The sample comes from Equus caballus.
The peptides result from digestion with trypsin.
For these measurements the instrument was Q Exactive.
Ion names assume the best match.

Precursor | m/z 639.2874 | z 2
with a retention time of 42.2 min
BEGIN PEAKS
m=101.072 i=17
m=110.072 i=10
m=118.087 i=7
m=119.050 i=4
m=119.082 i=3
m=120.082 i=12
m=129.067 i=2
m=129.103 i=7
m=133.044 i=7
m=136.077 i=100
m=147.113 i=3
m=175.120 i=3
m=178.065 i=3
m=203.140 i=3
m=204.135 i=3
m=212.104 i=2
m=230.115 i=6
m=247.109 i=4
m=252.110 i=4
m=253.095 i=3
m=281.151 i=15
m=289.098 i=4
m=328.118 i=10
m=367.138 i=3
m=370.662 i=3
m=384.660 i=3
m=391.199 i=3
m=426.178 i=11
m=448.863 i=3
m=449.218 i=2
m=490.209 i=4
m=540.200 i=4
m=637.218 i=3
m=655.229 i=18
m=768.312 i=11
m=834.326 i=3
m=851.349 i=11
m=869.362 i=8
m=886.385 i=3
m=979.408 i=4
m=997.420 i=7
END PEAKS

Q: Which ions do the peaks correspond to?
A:
ion	m/z
y1 +V	118.087
y2 +Y	281.151
b2 +C(+57.02)Q	289.098
b4 +NH	540.200
b5 +D	655.229
b5²⁺	328.118
b6 +L	768.312
b6²⁺	384.660
b7 +T	869.362
b8 +Q	997.420
y3-H2O	391.199
b5-H2O	637.218
b7-H2O	851.349
b7-H2O²⁺	426.178
b8-H2O	979.408
b8-H2O²⁺	490.209
a1	133.044
int TQ-H2O	212.104
int TQ	230.115
int NH	252.110
int HD	253.095
int NHD	367.138
imm. Q	101.072
imm. H	110.072
imm. Y	136.077

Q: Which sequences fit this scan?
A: C(+57.02)QNHDLTQYV, probability 0.99